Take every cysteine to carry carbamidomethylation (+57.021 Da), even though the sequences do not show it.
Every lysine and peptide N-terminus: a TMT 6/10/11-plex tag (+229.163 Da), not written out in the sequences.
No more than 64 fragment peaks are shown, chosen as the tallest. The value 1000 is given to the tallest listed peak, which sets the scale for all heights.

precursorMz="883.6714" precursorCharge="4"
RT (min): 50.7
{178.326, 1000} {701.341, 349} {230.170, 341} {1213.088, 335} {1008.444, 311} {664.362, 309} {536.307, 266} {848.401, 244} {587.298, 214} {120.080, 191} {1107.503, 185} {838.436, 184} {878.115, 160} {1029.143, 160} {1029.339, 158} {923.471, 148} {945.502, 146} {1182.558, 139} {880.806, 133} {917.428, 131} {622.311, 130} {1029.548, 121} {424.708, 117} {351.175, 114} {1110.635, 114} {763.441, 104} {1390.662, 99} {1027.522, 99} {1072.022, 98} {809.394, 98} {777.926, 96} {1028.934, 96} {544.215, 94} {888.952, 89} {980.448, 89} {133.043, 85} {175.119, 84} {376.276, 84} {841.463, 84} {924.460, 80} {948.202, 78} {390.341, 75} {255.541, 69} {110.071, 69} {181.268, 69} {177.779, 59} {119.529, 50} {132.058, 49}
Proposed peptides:
- DNQNFCVPCYEKQHAMQCVQCK: 0.99
PTMs: only the fixed ones
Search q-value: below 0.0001
From protein: Four and a half LIM domains protein 2 (FHL2, Q14192)
Organism: Homo sapiens
Matched peaks: 110.071 = imm H; 120.080 = imm F; 133.043 = imm C(cam); 230.170 = whole tag; 376.276 = y1; 536.307 = y2; 587.298 = b3; 664.362 = y3; 701.341 = b4; 763.441 = y4; 848.401 = b5; 923.471 = y5; 980.448 = a6; 1008.444 = b6; 1107.503 = b7; 1182.558 = y7; 1213.088 = y15(2+); 1390.662 = y9

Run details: The sample was sourced from Homo sapiens. Sample conditions: material: cultured cells. Digestion of the proteins employed trypsin. The instrument in this experiment was Orbitrap Fusion Lumos; ions were fragmented by HCD.